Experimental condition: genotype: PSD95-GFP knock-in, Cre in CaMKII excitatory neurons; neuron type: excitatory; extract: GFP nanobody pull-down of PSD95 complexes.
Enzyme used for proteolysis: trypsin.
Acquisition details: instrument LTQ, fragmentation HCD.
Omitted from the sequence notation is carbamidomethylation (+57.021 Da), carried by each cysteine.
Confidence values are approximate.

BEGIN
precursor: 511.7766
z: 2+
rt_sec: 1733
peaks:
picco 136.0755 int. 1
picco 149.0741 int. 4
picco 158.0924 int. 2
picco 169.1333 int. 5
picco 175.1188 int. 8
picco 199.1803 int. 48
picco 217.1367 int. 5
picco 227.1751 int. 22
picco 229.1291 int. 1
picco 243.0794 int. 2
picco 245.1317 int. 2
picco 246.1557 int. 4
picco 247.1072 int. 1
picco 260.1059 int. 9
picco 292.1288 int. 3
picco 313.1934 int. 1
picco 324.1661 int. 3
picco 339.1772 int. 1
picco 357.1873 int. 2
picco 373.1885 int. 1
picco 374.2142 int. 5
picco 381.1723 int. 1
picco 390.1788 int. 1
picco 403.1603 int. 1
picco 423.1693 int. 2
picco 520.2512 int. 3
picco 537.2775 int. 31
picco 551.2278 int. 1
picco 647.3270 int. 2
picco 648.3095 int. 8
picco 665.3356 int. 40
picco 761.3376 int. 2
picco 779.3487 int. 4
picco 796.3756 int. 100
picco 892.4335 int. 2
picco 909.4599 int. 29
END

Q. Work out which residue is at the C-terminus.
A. It is arginine (R).

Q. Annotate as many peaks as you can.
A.
| m/z | ion |
|---|---|
| 175.1188 | y1 +R |
| 246.1557 | y2 +A |
| 374.2142 | y3 +Q |
| 537.2775 | y4 +Y |
| 665.3356 | y5 +Q |
| 796.3756 | y6 +M |
| 909.4599 | y7 +L |
| 227.1751 | b2 +IL |
| 158.0924 | y1-NH3 |
| 229.1291 | y2-NH3 |
| 357.1873 | y3-NH3 |
| 520.2512 | y4-NH3 |
| 648.3095 | y5-NH3 |
| 779.3487 | y6-NH3 |
| 390.1788 | y6-NH3++ |
| 892.4335 | y7-NH3 |
| 199.1803 | a2 |
| 217.1367 | int. LM-CO |
| 245.1317 | int. LM |
| 260.1059 | int. MQ |
| 292.1288 | int. QY |
| 373.1885 | int. LMQ |
| 423.1693 | int. MQY |
| 551.2278 | int. MQYQ |
| 136.0755 | imm. Y |

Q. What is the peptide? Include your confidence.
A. ILMQYQAR (0.99)

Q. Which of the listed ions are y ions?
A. y1, y2, y3, y4, y5, y6 and y7.